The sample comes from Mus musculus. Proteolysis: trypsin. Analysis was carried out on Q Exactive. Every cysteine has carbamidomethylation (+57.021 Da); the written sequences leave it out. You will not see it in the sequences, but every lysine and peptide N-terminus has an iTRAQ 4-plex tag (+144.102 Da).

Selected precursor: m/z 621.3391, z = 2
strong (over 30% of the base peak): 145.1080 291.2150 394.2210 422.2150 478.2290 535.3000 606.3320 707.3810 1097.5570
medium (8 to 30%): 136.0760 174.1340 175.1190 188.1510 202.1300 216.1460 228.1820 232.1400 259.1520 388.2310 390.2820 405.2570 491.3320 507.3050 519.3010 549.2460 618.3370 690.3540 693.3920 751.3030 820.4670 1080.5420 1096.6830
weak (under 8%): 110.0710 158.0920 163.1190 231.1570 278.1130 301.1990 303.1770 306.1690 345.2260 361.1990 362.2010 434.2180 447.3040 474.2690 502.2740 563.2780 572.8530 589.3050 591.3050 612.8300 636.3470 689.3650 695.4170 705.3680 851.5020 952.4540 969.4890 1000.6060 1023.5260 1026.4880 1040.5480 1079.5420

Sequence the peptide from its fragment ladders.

The precursor's neutral mass is 1240.664 Da, given m/z 621.3391 and charge 2+.

y ions in order from the C-terminus, measured from water plus a proton (19.018):
y1 291.2150: +272.1972 = K(+144.10)
y2 405.2570: +114.0420 = N
y3 519.3010: +114.0440 = N
y4 606.3320: +87.0310 = S
y5 707.3810: +101.0490 = T
y6 820.4670: +113.0860 = L/I
y8 1040.5480: +220.0810 = possibly G + Y
MH+ - last y ion: 201.12 = G with the terminal +144.10

b ions: N-terminus first, starting mass one proton (1.007):
b1 202.1300: +201.1227 = G with the terminal +144.10
b2 259.1520: +57.0220 = G
b3 422.2150: +163.0630 = Y
b4 535.3000: +113.0850 = L/I
b5 636.3470: +101.0470 = T

The match is GGYITSNNK (calculated mass 1240.666 Da). Note that the steps do not separate L from I.

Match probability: 99%
Explained peaks:
imm Y 136.08
cleaved tag 145.11
a1 174.13
b1 202.13
a2 231.16
b2 259.15
y1 291.22
y2-NH3 388.23
a3 394.22
y2 405.26
b3 422.22
y3-NH3 502.27
a4 507.31
y3 519.30
b4 535.30
y4-NH3 589.31
y4 606.33
precursor-NH3 2+ 612.83
b5-H2O 618.34
b5 636.35
y5-H2O 689.37
y5-NH3 690.35
b6-H2O 705.37
y5 707.38
y6 820.47
y8-NH3 1023.53
y8 1040.55